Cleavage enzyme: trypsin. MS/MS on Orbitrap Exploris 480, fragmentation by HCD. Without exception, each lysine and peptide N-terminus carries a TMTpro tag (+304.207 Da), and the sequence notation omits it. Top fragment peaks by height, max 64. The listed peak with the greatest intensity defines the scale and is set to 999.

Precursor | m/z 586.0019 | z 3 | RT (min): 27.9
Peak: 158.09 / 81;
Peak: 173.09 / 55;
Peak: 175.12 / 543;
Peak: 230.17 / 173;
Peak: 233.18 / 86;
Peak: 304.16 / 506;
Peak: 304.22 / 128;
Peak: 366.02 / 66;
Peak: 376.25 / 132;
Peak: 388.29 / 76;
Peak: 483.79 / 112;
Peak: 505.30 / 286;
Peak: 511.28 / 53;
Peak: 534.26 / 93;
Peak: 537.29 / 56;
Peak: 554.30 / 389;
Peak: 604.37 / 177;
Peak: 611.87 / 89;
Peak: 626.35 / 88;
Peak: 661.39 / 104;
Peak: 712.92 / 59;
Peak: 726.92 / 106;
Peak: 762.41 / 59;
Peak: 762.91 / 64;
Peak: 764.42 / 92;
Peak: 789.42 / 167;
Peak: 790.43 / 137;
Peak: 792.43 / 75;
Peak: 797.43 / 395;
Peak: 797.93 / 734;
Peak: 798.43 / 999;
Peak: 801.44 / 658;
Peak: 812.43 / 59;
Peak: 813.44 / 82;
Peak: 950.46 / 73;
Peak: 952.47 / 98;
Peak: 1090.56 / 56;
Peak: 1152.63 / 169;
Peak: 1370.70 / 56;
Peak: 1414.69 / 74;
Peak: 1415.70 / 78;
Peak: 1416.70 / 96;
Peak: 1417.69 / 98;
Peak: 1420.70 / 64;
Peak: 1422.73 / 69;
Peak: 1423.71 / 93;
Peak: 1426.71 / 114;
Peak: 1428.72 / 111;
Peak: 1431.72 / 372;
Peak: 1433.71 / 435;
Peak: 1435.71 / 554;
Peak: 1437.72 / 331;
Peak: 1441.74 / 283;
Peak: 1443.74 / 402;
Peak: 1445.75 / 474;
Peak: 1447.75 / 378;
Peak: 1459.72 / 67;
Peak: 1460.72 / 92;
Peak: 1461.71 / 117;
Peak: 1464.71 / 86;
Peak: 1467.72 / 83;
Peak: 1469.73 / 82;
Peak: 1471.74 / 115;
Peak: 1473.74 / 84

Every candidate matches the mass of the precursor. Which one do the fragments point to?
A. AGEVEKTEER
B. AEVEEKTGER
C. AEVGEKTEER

C; AEVGEKTEER.

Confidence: 0.99
Peak assignments: y1-NH3 at 158.09 | y1 at 175.12 | y2 at 304.16 | b1 at 376.25 | y5^2 at 483.79 | b2 at 505.30 | y4 at 534.26 | b3 at 604.37 | b6^2 at 611.87 | y8^2 at 626.35 | b4 at 661.39 | b8^2 at 726.92 | b5 at 790.43 | y7 at 1152.63